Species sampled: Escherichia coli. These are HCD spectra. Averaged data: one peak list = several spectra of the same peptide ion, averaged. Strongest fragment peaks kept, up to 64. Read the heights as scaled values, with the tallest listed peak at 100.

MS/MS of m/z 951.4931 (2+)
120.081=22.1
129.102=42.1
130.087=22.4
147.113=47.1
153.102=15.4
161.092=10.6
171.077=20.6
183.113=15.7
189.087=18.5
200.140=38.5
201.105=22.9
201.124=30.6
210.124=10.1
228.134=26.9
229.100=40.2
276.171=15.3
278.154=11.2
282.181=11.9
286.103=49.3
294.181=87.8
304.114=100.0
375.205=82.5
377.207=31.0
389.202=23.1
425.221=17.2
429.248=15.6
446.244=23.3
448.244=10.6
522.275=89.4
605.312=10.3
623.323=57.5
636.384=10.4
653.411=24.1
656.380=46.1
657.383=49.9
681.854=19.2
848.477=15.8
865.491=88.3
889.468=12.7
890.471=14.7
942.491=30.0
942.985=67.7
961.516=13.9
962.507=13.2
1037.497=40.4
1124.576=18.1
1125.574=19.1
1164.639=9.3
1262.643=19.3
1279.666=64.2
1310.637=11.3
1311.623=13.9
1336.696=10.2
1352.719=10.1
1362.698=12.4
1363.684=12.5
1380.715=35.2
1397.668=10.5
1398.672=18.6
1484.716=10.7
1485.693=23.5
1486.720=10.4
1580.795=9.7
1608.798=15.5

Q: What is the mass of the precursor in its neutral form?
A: 1900.972 Da, where the mass equals 2 times (m/z − 1.00728).

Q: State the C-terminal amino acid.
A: K, lysine.

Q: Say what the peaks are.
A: y1 (147.11); y2 (294.18); y3 (425.22); y4 (522.28); y5 (623.32); y9 (1037.50); b2 (228.13); b6 (653.41); b8 (865.49); b11 (1164.64); b12 (1279.67); b13 (1380.72); b15 (1608.80); y1-H2O (129.10); y1-NH3 (130.09); y2-H2O (276.17); y5-H2O (605.31); b2-H2O (210.12); b6-NH3 (636.38); b12-NH3 (1262.64); b13-H2O (1362.70); b13-NH3 (1363.68); b13-H2O(2+) (681.85); a2 (200.14); a13 (1352.72); a15 (1580.80); precursor-H2O(2+) (942.49); precursor-NH3(2+) (942.99); internal PM-CO (201.11); internal PM (229.10); immonium F (120.08)

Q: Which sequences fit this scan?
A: QVIGVRPN(+0.98)GLEDTPMFK, near certain, 99%

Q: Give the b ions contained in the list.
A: b2, b6, b8, b11, b12, b13 and b15.

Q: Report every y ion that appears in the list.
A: y1, y2, y3, y4, y5 and y9.

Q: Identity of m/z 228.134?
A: The peak at m/z 228.134 is the ion b2, which here means the first 2 residues (QV), charge 1+.